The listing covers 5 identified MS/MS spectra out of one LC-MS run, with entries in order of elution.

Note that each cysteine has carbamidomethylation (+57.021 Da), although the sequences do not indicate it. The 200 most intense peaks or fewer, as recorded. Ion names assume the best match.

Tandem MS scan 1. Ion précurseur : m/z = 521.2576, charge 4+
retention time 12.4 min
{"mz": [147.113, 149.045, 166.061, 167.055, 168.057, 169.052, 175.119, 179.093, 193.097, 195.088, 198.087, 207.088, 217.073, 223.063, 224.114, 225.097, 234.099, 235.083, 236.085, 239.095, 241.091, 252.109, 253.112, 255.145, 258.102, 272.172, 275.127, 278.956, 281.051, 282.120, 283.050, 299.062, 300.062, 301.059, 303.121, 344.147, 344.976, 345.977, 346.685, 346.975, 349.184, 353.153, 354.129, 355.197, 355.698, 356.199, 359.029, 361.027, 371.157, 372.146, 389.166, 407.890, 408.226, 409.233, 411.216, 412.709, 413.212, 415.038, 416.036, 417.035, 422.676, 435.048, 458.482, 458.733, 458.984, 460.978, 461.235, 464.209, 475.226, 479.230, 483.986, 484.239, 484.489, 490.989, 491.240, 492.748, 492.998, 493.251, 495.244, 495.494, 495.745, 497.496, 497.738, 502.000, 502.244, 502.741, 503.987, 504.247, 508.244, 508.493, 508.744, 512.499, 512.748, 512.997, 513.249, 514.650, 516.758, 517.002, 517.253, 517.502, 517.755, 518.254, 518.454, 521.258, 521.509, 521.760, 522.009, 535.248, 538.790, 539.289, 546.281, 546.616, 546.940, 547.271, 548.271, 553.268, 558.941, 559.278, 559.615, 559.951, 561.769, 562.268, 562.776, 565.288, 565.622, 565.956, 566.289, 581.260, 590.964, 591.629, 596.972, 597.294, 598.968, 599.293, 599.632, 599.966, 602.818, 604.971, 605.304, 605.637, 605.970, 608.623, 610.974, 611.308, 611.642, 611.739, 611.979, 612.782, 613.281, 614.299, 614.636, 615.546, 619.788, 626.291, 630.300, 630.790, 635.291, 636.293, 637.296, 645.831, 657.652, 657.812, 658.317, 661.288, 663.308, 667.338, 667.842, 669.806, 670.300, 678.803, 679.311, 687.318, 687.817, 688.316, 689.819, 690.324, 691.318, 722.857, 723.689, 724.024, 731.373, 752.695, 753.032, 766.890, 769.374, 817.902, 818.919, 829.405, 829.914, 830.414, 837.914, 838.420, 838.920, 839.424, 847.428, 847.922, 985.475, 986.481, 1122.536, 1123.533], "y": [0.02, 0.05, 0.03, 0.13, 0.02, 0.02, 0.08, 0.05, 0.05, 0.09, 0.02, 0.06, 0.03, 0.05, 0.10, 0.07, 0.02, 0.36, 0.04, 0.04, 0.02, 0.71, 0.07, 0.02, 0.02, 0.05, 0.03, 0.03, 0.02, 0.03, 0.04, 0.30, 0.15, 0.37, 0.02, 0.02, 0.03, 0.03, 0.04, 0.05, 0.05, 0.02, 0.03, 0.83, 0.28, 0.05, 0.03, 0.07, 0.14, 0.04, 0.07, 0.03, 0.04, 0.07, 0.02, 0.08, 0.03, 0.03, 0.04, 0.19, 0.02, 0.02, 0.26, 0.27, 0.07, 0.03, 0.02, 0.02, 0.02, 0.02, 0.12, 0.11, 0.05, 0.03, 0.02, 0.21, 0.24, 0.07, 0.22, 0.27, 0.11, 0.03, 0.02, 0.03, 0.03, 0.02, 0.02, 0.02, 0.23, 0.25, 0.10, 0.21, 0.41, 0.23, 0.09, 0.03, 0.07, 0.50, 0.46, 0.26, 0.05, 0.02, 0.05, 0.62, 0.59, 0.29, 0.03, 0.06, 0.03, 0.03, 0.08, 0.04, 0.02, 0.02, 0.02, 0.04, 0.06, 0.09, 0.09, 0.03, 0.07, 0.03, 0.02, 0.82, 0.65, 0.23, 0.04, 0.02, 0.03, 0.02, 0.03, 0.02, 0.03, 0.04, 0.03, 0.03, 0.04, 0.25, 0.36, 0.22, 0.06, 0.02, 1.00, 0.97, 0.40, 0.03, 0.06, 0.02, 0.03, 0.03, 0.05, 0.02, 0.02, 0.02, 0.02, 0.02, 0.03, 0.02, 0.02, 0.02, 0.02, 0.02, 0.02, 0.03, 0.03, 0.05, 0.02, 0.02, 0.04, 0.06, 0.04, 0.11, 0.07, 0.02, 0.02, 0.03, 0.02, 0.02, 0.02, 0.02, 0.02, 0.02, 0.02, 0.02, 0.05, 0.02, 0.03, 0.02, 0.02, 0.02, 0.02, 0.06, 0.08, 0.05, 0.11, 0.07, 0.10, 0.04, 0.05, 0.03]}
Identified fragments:
* 175.119 = y1
* 195.088 = b3^2
* 224.114 = a2
* 234.099 = b2-H2O
* 235.083 = b2-NH3
* 236.085 = b2-NH3 13C
* 252.109 = b2
* 253.112 = b2 13C
* 255.145 = y2-NH3
* 272.172 = y2
* 275.127 = int(HH)
* 282.120 = int(HGS)
* 346.685 = y6-NH3^2
* 355.197 = y6^2
* 355.698 = y6^2 13C
* 356.199 = y6^2 13C2
* 371.157 = b3-H2O
* 389.166 = b3
* 407.890 = y10^3
* 408.226 = y10^3 13C
* 409.233 = y3
* 412.709 = y7^2
* 413.212 = y7^2 13C
* 458.482 = y16^4
* 458.733 = y16^4 13C
* 458.984 = y16^4 13C2
* 492.748 = y17^4
* 492.998 = y17^4 13C
* 493.251 = y17^4 13C2
* 516.758 = precursor-H2O^4
* 517.002 = precursor-NH3^4
* 517.253 = precursor-NH3^4 13C
* 517.502 = precursor-NH3^4 13C2
* 517.755 = precursor-NH3^4 13C3
* 521.258 = precursor^4
* 521.509 = precursor^4 13C
* 521.760 = precursor^4 13C2
* 522.009 = precursor^4 13C3
* 538.790 = y9-NH3^2
* 539.289 = y9-NH3^2 13C
* 546.281 = y14^3
* 546.616 = y14^3 13C
* 565.288 = y15^3
* 565.622 = y15^3 13C
* 565.956 = y15^3 13C2
* 566.289 = y15^3 13C3
* 602.818 = y10-NH3^2
* 610.974 = y16^3
* 611.308 = y16^3 13C
* 611.642 = y16^3 13C2
* 611.979 = y16^3 13C3
* 667.338 = y11-NH3^2
* 667.842 = y11-NH3^2 13C
* 678.803 = b12-NH3^2
* 679.311 = b12-NH3^2 13C
* 687.318 = b12^2
* 687.817 = b12^2 13C
* 688.316 = b12^2 13C2
* 731.373 = y12-NH3^2
* 766.890 = y13-NH3^2
* 818.919 = y14^2
* 838.420 = y15-H2O^2
* 838.920 = y15-NH3^2
* 839.424 = y15-NH3^2 13C
* 847.428 = y15^2
Candidate: NHHGSAQEQLRDGSRHPR
Match probability: 0.99
Theoretical neutral mass: 2081.0012 Da | Precursor mass error: +0.1 ppm

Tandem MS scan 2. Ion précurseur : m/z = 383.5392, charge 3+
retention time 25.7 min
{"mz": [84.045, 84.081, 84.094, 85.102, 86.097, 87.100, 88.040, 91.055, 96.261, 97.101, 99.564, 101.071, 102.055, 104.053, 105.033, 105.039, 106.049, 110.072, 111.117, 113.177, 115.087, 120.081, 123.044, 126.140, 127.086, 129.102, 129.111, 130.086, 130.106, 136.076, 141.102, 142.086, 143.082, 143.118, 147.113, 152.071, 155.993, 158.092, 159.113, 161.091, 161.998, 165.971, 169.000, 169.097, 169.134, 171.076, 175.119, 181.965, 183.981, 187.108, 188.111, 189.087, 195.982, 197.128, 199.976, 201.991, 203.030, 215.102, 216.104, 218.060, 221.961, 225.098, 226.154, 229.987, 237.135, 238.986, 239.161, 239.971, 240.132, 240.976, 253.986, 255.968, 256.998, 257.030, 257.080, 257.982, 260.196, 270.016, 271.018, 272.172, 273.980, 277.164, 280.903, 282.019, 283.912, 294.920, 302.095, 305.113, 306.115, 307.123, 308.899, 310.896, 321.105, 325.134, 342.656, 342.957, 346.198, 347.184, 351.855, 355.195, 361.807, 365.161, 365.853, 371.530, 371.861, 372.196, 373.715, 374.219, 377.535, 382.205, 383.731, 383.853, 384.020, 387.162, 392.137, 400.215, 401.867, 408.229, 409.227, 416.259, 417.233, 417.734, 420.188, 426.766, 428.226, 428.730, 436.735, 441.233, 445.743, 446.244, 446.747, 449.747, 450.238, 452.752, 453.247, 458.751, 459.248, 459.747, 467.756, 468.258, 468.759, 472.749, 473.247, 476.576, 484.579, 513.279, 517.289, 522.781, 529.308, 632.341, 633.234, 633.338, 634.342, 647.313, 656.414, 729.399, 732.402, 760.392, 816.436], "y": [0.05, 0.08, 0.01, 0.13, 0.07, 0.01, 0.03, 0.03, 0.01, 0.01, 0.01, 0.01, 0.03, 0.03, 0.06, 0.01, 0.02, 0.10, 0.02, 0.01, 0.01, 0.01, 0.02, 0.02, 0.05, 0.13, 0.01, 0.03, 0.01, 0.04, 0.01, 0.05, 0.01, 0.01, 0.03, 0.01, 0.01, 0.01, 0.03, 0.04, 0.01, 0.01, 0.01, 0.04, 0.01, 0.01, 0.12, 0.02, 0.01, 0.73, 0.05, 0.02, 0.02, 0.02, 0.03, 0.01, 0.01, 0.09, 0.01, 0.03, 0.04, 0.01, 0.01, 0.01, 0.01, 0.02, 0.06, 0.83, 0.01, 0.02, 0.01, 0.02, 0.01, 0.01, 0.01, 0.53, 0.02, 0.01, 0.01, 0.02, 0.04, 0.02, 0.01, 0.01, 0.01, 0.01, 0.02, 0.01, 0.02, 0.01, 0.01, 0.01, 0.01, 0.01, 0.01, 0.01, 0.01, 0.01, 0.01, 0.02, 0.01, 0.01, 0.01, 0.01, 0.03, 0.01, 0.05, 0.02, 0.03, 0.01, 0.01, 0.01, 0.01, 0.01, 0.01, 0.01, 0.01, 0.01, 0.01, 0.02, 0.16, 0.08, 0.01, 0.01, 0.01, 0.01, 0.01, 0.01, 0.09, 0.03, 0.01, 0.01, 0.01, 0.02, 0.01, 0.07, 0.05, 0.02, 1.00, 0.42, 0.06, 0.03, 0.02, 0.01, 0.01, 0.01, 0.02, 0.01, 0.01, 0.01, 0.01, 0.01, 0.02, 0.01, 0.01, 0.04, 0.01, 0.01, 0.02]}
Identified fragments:
* 84.045 = immonium Q-NH3
* 86.097 = immonium L/I
* 87.100 = immonium L/I 13C
* 88.040 = a1
* 101.071 = immonium Q
* 158.092 = y1-NH3
* 161.091 = int(TS-CO)
* 171.076 = int(TS-H2O)
* 175.119 = y1
* 187.108 = a2
* 188.111 = a2 13C
* 189.087 = int(TS)
* 215.102 = b2
* 216.104 = b2 13C
* 372.196 = int(SRQ)
* 373.715 = y6^2
* 374.219 = y6^2 13C
* 377.535 = precursor-H2O^3
* 408.229 = y7-H2O^2
* 416.259 = y3
* 417.233 = y7^2
* 417.734 = y7^2 13C
* 458.751 = y8-H2O^2
* 459.248 = y8-H2O^2 13C
* 459.747 = y8-H2O^2 13C2
* 467.756 = y8^2
* 468.258 = y8^2 13C
* 468.759 = y8^2 13C2
* 517.289 = y9^2
* 729.399 = y6-NH3
* 816.436 = y7-NH3
Candidate: DVTSSSRQIR
Match probability: 0.99
Theoretical neutral mass: 1147.5945 Da | Precursor mass error: +1.1 ppm

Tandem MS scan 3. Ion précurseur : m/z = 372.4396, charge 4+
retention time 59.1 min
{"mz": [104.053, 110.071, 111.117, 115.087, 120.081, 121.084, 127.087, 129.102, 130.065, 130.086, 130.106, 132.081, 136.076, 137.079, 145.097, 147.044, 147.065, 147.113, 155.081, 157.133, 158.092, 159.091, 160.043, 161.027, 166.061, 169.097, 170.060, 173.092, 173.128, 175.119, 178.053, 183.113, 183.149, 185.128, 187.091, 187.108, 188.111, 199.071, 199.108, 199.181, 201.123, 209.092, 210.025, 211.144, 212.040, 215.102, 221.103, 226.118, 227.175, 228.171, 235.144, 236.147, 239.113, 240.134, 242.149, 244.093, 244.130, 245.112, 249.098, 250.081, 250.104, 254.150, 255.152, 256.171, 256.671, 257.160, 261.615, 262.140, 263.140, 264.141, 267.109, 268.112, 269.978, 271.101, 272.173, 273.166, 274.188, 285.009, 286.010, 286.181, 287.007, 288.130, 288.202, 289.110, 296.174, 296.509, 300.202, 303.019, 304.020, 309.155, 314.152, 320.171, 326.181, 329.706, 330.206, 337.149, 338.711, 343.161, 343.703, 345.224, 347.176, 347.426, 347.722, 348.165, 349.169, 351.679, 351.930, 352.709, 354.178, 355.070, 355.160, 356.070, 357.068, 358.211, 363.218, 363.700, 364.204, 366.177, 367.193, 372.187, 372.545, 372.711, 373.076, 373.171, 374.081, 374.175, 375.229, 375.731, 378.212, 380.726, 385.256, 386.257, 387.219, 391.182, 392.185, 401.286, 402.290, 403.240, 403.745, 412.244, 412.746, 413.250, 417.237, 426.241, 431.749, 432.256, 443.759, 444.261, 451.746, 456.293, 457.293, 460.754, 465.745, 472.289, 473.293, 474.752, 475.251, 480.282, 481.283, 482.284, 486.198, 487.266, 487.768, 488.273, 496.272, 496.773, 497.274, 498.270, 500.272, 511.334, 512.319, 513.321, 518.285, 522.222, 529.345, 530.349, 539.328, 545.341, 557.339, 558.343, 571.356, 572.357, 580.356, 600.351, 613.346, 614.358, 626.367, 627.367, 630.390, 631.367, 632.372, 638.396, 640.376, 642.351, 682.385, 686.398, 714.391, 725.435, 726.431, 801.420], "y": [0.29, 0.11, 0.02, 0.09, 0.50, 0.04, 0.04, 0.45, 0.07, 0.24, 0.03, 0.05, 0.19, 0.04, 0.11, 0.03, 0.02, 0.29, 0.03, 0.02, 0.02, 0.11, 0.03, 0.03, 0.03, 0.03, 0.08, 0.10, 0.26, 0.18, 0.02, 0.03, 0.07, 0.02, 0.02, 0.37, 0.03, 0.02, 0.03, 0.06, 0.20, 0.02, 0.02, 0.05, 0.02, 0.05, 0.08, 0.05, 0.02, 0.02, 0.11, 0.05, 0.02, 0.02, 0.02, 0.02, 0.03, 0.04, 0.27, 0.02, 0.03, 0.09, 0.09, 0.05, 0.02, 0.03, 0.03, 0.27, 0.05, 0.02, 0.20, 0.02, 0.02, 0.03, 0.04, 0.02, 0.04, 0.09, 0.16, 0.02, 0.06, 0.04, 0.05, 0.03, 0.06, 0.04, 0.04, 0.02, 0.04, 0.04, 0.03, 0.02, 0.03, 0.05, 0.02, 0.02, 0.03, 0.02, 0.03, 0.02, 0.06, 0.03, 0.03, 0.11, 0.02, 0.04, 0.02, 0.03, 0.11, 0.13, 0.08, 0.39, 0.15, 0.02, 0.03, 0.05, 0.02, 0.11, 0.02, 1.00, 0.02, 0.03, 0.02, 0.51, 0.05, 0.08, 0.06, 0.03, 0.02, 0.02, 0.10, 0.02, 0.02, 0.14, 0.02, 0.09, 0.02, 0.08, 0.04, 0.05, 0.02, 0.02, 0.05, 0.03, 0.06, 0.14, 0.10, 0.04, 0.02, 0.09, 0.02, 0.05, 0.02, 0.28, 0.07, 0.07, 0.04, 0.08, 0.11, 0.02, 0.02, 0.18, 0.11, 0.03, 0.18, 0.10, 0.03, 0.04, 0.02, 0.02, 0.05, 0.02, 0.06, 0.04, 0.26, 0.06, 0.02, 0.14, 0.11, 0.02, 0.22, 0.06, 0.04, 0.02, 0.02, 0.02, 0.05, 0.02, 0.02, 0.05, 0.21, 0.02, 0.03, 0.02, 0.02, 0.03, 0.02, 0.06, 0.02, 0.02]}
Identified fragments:
* 104.053 = immonium M
* 110.071 = immonium H
* 120.081 = immonium F
* 121.084 = immonium F 13C
* 129.102 = y1-H2O
* 130.086 = y1-NH3
* 130.106 = y1-H2O 13C
* 147.113 = y1
* 187.091 = y3-H2O^2
* 239.113 = a2
* 244.130 = y2-H2O
* 245.112 = y2-NH3
* 249.098 = b2-H2O
* 250.104 = b2-H2O 13C
* 261.615 = y4^2
* 262.140 = y2
* 263.140 = y2 13C
* 264.141 = y2 13C2
* 267.109 = b2
* 268.112 = b2 13C
* 343.703 = b6-H2O^2
* 348.165 = b3-H2O
* 349.169 = b3-H2O 13C
* 352.709 = b6^2
* 358.211 = int(PLF)
* 366.177 = b3
* 373.171 = y3-H2O
* 374.175 = y3-H2O 13C
* 391.182 = y3
* 392.185 = y3 13C
* 417.237 = b7-H2O^2
* 426.241 = b7^2
* 474.752 = b8-NH3^2
* 475.251 = b8-NH3^2 13C
* 522.222 = y4
* 686.398 = b6-H2O
Candidate: EHVKPLFNMEDK
Match probability: 0.99
Theoretical neutral mass: 1485.7286 Da | Precursor mass error: +0.5 ppm

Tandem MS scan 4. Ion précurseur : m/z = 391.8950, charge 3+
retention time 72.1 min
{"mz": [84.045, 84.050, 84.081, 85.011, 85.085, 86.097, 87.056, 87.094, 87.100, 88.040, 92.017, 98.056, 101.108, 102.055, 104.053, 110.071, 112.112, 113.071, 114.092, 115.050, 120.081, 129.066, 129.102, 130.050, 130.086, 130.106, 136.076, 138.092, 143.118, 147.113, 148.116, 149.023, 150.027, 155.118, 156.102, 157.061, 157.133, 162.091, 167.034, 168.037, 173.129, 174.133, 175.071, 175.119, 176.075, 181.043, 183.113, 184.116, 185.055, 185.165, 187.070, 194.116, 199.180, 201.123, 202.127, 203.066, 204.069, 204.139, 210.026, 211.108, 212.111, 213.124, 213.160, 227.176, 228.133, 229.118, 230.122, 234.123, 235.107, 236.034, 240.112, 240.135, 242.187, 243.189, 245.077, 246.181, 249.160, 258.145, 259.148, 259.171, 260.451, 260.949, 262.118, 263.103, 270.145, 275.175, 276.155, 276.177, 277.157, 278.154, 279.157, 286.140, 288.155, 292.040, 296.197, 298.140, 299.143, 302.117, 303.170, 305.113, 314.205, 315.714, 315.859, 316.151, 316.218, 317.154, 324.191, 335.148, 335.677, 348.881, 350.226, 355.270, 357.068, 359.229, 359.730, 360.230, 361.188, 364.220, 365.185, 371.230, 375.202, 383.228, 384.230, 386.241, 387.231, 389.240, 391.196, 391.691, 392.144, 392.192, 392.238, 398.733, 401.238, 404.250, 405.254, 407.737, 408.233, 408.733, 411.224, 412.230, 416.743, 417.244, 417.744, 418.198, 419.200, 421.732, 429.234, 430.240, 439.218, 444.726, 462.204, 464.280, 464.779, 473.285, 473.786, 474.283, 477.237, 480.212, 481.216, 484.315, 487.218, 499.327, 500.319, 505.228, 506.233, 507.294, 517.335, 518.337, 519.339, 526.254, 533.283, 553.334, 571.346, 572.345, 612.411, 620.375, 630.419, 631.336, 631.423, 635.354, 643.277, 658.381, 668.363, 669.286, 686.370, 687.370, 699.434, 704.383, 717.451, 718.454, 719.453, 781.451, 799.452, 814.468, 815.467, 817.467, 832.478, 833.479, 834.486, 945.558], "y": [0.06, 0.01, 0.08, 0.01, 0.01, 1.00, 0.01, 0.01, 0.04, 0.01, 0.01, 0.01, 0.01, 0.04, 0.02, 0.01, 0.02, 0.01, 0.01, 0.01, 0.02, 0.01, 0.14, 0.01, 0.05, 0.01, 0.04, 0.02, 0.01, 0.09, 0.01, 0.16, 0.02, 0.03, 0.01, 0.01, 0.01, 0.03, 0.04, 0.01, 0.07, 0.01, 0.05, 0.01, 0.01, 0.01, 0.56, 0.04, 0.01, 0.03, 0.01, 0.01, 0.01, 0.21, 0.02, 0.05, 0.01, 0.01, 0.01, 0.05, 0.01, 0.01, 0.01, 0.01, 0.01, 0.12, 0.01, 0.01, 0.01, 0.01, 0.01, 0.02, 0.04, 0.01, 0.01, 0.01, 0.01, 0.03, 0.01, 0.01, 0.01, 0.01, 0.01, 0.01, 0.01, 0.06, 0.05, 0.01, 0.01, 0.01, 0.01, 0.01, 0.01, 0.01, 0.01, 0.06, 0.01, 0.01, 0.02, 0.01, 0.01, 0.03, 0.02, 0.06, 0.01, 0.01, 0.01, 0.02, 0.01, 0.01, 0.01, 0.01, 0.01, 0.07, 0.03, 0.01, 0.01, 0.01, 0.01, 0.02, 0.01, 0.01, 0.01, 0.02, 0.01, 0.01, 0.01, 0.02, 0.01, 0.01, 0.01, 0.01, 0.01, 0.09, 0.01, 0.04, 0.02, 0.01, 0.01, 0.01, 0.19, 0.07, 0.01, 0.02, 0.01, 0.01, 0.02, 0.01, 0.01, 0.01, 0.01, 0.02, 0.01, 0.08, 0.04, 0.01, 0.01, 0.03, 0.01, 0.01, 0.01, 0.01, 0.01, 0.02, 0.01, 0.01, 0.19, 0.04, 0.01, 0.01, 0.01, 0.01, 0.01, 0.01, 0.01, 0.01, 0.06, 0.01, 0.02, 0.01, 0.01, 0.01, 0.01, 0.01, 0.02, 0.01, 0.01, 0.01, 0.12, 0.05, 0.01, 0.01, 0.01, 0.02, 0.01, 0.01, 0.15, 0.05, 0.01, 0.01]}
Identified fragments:
* 84.045 = immonium E-H2O
* 84.081 = immonium K-NH3
* 85.085 = immonium K-NH3 13C
* 86.097 = immonium L/I
* 87.100 = immonium L/I 13C
* 88.040 = immonium D
* 101.108 = immonium K
* 102.055 = a1
* 129.102 = y1-H2O
* 130.086 = y1-NH3
* 130.106 = y1-H2O 13C
* 147.113 = y1
* 148.116 = y1 13C
* 175.071 = int(DS-CO)
* 176.075 = int(DS-CO) 13C
* 185.055 = int(DS-H2O)
* 185.165 = int(VI-CO)
* 194.116 = y3-NH3^2
* 199.180 = int(II-CO)
* 201.123 = a2
* 202.127 = a2 13C
* 203.066 = int(DS)
* 204.069 = int(DS) 13C
* 211.108 = b2-H2O
* 212.111 = b2-H2O 13C
* 213.160 = int(VI)
* 227.176 = int(II)
* 229.118 = b2
* 230.122 = b2 13C
* 242.187 = int(IK)
* 243.189 = int(IK) 13C
* 258.145 = y2-H2O
* 259.148 = y2-H2O 13C
* 259.171 = y4^2
* 276.155 = y2
* 277.157 = y2 13C
* 298.140 = int(IDS-H2O)
* 299.143 = int(IDS-H2O) 13C
* 314.205 = a3
* 315.714 = y5^2
* 315.859 = y8^3
* 316.151 = int(IDS)
* 316.218 = y5^2 13C
* 317.154 = int(IDS) 13C
* 324.191 = b3-H2O
* 348.881 = y9^3
* 350.226 = y6-H2O^2
* 355.270 = int(IIK)
* 359.229 = y6^2
* 359.730 = y6^2 13C
* 360.230 = y6^2 13C2
* 371.230 = int(IKE)
* 386.241 = y3-H2O
* 404.250 = y3
* 405.254 = y3 13C
* 407.737 = y7-H2O^2
* 408.233 = y7-NH3^2
* 408.733 = y7-NH3^2 13C
* 416.743 = y7^2
* 417.244 = y7^2 13C
* 417.744 = y7^2 13C2
* 429.234 = int(IDSI)
* 430.240 = int(IDSI) 13C
* 439.218 = b4-H2O
* 464.280 = y8-H2O^2
* 464.779 = y8-H2O^2 13C
* 473.285 = y8^2
* 473.786 = y8^2 13C
* 484.315 = int(IIKE)
* 499.327 = y4-H2O
* 517.335 = y4
* 518.337 = y4 13C
* 519.339 = y4 13C2
* 526.254 = b5-H2O
* 612.411 = y5-H2O
* 630.419 = y5
* 631.423 = y5 13C
* 699.434 = y6-H2O
* 717.451 = y6
* 718.454 = y6 13C
* 719.453 = y6 13C2
* 814.468 = y7-H2O
* 815.467 = y7-H2O 13C
* 832.478 = y7
* 833.479 = y7 13C
* 834.486 = y7 13C2
* 945.558 = y8
Candidate: EVIDSIIKEK
Match probability: 0.99
Theoretical neutral mass: 1172.6653 Da | Precursor mass error: -1.8 ppm

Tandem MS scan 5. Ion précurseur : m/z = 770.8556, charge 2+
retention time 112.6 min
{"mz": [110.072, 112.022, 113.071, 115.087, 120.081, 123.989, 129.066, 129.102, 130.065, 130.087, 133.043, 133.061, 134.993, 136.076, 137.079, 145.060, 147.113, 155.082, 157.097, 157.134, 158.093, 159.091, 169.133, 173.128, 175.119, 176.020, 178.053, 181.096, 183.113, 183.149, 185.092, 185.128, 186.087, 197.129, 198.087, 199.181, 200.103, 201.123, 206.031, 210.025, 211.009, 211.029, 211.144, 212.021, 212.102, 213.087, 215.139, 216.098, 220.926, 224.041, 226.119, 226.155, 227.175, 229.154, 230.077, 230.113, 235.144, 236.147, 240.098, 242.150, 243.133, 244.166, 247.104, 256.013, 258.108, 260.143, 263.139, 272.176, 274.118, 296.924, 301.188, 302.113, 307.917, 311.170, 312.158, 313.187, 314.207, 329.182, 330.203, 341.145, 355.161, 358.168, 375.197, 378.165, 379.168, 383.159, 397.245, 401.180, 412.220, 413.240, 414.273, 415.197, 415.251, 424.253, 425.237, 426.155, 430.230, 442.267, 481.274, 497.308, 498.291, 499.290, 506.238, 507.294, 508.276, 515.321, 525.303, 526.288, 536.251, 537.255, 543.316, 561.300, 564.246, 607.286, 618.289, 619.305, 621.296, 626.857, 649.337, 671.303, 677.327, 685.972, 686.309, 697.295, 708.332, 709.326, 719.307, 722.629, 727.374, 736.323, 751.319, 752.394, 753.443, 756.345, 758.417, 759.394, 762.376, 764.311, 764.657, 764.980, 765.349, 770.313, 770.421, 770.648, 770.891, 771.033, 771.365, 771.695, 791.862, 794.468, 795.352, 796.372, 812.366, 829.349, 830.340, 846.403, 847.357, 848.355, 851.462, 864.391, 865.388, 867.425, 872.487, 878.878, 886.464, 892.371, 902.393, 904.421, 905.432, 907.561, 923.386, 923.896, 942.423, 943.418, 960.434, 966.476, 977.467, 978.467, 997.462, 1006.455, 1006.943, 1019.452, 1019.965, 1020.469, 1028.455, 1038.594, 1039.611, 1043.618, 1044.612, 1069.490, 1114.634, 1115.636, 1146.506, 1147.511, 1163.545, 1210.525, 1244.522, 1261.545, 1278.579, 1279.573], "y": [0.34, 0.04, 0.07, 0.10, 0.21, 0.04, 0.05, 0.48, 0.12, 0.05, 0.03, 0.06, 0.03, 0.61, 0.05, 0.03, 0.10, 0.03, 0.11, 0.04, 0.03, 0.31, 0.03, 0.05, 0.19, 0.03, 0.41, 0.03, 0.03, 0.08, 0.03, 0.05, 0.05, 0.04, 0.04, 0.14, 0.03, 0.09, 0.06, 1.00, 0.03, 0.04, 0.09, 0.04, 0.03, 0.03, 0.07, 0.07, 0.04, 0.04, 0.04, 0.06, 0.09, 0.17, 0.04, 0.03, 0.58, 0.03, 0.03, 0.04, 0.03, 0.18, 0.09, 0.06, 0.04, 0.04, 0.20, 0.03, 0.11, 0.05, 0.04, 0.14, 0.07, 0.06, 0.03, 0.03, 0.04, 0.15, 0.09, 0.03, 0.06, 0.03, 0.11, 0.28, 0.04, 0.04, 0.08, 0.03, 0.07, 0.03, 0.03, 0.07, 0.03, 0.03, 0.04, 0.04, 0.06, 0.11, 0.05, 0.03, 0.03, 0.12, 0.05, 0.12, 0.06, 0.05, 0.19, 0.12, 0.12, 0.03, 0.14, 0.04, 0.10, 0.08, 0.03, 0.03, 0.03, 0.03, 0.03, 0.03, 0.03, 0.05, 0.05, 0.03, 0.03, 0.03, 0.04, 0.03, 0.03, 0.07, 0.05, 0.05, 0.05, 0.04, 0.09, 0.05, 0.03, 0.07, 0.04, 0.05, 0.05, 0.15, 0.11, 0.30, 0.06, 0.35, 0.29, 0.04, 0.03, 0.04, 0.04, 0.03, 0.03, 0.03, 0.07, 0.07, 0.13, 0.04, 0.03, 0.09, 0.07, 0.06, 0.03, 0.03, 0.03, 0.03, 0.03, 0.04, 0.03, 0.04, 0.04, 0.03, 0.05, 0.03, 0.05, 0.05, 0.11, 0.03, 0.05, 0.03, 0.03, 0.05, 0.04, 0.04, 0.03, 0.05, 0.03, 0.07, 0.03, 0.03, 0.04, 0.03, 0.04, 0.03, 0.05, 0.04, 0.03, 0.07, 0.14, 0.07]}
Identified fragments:
* 133.061 = y1
* 136.076 = immonium Y
* 137.079 = immonium Y 13C
* 159.091 = immonium W
* 230.077 = y2-NH3
* 235.144 = a2
* 236.147 = a2 13C
* 247.104 = y2
* 263.139 = b2
* 358.168 = y3-NH3
* 375.197 = y3
* 378.165 = b3
* 379.168 = b3 13C
* 401.180 = int(VDW)
* 415.197 = int(DWI)
* 506.238 = y4
* 536.251 = a4
* 537.255 = a4 13C
* 564.246 = b4
* 607.286 = y5
* 649.337 = a5
* 677.327 = b5
* 719.307 = y6-NH3
* 736.323 = y6
* 847.357 = y7-NH3
* 848.355 = y7-NH3 13C
* 864.391 = y7
* 865.388 = y7 13C
* 960.434 = y8-NH3
* 977.467 = y8
* 978.467 = y8 13C
* 1146.506 = y9-NH3
* 1147.511 = y9-NH3 13C
* 1163.545 = y9
* 1261.545 = y10-NH3
* 1278.579 = y10
* 1279.573 = y10 13C
Candidate: YVDWIQETMKNN
Match probability: 0.99
Theoretical neutral mass: 1539.7028 Da | Precursor mass error: -4.0 ppm

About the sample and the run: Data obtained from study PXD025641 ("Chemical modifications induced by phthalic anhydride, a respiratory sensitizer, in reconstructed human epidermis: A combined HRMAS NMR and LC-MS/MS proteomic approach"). Organism(s): Homo sapiens. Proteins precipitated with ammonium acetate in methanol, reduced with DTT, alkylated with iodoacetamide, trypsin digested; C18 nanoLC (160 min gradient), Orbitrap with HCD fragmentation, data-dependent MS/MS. Recorded for this sample: material: reconstructed human epidermis. Digestion was done with trypsin. What were the spectra measured on? Q Exactive HF.